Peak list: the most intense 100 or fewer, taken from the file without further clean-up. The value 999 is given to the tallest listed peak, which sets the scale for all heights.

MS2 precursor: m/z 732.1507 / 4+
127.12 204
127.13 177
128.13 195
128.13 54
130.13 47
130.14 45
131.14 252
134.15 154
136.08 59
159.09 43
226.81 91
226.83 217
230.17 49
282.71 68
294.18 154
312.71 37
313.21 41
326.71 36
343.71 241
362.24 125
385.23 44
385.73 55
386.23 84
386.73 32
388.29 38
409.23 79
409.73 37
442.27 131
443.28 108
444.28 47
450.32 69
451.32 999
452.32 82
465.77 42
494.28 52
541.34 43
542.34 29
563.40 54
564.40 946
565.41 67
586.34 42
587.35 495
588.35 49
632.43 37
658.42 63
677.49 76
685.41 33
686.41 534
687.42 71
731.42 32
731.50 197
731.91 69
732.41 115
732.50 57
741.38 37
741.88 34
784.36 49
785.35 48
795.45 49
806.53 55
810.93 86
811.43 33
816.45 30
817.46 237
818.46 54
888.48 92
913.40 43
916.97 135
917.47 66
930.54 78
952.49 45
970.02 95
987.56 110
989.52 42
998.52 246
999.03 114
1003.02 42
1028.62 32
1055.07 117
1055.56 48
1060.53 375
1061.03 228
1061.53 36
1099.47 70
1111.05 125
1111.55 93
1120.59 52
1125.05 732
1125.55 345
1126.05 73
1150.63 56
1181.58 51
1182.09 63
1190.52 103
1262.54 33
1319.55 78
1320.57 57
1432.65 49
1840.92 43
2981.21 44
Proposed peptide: (tmtpro)-GPQVMLGYWQRPDATDEIIK(tmtpro)
Confidence: high
PTMs: a TMTpro tag on the N-terminus and a TMTpro tag on K20
Theoretical neutral mass: 2924.5715 Da
Share of listed intensity explained: 72%
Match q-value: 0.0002
Assigned peaks: y1 (451.32); y2 (564.40); y2^2+ (282.71); y3 (677.49); y4 (806.53); y11^2+ (795.45); y12^2+ (888.48); y13^2+ (970.02); y14^2+ (998.52); y15^2+ (1055.07); y16^2+ (1120.59); b1 (362.24); b3 (587.35); b4 (686.41); b5 (817.46); b6 (930.54); b7 (987.56); b8 (1150.63); b11^2+ (810.93); b13^2+ (916.97); b14^2+ (952.49); b15^2+ (1003.02); b16^2+ (1060.53); b17^2+ (1125.05); b18^2+ (1181.58); y14-H2O^2+ (989.52); a4 (658.42); immonium Y (136.08); immonium W (159.09); tag reporter (127.12); tag reporter (127.13); tag reporter (128.13); tag reporter (128.13); tag reporter (130.13); tag reporter (130.14); tag reporter (131.14); tag reporter (134.15); y1 13C (452.32); y2 13C (565.41); b3 13C (588.35); b4 13C (687.42); b11^2+ 13C (811.43); b5 13C (818.46); b13^2+ 13C (917.47); y14^2+ 13C (999.03); y15^2+ 13C (1055.56); b16^2+ 13C (1061.03); b16^2+ 13C2 (1061.53); b17^2+ 13C (1125.55); b17^2+ 13C2 (1126.05); b18^2+ 13C (1182.09)

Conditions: For digestion, trypsin was used. Tandem mass spectra were obtained on Orbitrap Fusion Lumos.